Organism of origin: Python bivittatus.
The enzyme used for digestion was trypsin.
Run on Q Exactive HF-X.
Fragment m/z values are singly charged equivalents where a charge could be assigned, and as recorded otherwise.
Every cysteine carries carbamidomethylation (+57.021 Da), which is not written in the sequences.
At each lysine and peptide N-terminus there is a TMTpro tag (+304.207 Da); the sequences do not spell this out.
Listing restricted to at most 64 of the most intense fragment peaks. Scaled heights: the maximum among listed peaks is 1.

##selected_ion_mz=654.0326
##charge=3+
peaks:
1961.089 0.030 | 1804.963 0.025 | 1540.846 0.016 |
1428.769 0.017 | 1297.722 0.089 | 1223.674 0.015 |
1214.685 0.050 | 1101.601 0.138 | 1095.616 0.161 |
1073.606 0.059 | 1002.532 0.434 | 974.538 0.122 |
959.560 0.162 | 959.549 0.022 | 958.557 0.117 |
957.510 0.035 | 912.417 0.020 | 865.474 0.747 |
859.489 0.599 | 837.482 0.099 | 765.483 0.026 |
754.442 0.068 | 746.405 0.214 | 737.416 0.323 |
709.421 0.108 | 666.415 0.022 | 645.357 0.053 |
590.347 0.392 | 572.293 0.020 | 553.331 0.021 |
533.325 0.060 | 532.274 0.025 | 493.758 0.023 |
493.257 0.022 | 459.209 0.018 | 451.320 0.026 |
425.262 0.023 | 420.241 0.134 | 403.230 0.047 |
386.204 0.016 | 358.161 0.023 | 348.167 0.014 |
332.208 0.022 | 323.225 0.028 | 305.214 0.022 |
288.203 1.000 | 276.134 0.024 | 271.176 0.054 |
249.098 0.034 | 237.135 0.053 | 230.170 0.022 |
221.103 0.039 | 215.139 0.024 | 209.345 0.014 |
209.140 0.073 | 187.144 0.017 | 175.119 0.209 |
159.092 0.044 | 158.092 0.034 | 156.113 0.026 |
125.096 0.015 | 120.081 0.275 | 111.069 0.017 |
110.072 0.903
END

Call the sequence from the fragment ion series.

The precursor m/z of 654.0326 at charge 3+ translates to a neutral mass of 1959.076 Da.

y ions: C-terminus first, starting mass water plus a proton (19.018):
y1 175.119: +156.101 = R
y2 288.203: +113.084 = L/I
y3 403.230: +115.027 = D
y4 532.274: +129.044 = E
y5 645.357: +113.083 = L/I
y6 746.405: +101.048 = T
y7 859.489: +113.084 = L/I
y8 958.557: +99.068 = V
y9 1095.616: +137.059 = H
y10 1223.674: +128.058 = Q
y(n) 1540.846: +317.172 = a gap, left open
Gap from the last y ion to MH+: 419.24 = D with the terminal +304.21

b ions: N-terminus first, starting mass one proton (1.007):
b1 420.241: +419.234 = D with the terminal +304.21
b2 533.325: +113.084 = L/I
b3 590.347: +57.022 = G
b4 737.416: +147.069 = F
b5 865.474: +128.058 = Q
b6 1002.532: +137.058 = H
b7 1101.601: +99.069 = V
b8 1214.685: +113.084 = L/I

The peptide comes out as DLGFQHVLTIEDIR, calculated mass 1959.075 Da. Telling L from I takes more than these masses.

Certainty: 0.99
Fragment assignments: 288.203 (y_2) | 110.072 (immonium H) | 865.474 (b_5) | 859.489 (y_7) | 1002.532 (b_6) | 590.347 (b_3) | 737.416 (b_4) | 120.081 (immonium F) | 746.405 (y_6) | 175.119 (y_1) | 1095.616 (y_9) | 1101.601 (b_7) | 420.241 (b_1) | 974.538 (a_6) | 958.557 (y_8) | 709.421 (a_4) | 837.482 (a_5) | 1297.722 (b_9-H2O) | 209.140 (internal HV-CO) | 533.325 (b_2) | 1073.606 (a_7) | 271.176 (y_2-NH3) | 645.357 (y_5) | 237.135 (internal HV) | 1214.685 (b_8) | 403.230 (y_3) | 158.092 (y_1-NH3) | 532.274 (y_4) | 276.134 (internal FQ) | 215.139 (internal LT) | 493.758 (b_6-NH3++ iso1) | 358.161 (internal IED) | 493.257 (b_6-NH3++) | 305.214 (whole tag) | 459.209 (internal TIED) | 187.144 (internal LT-CO) | 1540.846 (y_13) | 386.204 (y_3-NH3) | 1223.674 (y_10)